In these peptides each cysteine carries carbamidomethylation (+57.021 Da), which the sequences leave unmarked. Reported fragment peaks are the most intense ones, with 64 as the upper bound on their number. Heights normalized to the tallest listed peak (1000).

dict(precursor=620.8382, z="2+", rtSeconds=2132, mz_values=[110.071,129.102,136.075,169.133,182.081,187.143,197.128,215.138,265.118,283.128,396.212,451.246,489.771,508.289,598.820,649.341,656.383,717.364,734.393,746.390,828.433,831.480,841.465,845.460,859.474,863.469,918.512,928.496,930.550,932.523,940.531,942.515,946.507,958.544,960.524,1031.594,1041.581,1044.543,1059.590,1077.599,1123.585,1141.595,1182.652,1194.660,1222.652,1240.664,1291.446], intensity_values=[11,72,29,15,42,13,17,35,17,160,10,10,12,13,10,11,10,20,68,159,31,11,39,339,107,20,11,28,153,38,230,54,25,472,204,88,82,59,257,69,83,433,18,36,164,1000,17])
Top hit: VPYRNSKLTY
Confidence: almost certain
Modifications: none
Chemical formula: C57H89N15O16
Precursor error: +0.5 ppm
Matched intensity: 78%
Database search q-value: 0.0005
Protein match: Kinesin-like protein KIFC1 (KIFC1, Q9BW19)
Position in protein: 613-622
Measured neutral mass: 1239.662 Da
Residues whose order the peaks leave open: Y3-S6
Annotation: 136.075 imm Y | 169.133 a2+ | 182.081 y1+ | 187.143 int. LT-CO | 197.128 b2+ | 215.138 int. LT | 265.118 y2-H2O+ | 283.128 y2+ | 396.212 y3+ | 717.364 b6+ | 746.390 int. PYRNSK | 828.433 b7-NH3+ | 845.460 b7+ | 863.469 y7-H2O+ | 930.550 a8+ | 940.531 b8-H2O+ | 958.544 b8+ | 1031.594 a9+ | 1041.581 b9-H2O+ | 1044.543 y8+ | 1059.590 b9+ | 1123.585 y9-H2O+ | 1141.595 y9+ | 1240.664 prec+

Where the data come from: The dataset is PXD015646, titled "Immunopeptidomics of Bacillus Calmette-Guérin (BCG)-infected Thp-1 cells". Sample details: organism: Homo sapiens infected with Mycobacterium bovis BCG; strain: THP-1; material: macrophage-like cells (PMA-differentiated); treatment: infection with BCG-GFP; extract: HLA class I-bound peptides (W6/32 immunoprecipitation); fraction: pooled even HPLC fractions. No protease step here; the peptides were measured undigested. Tandem mass spectra were obtained on Orbitrap Fusion Lumos.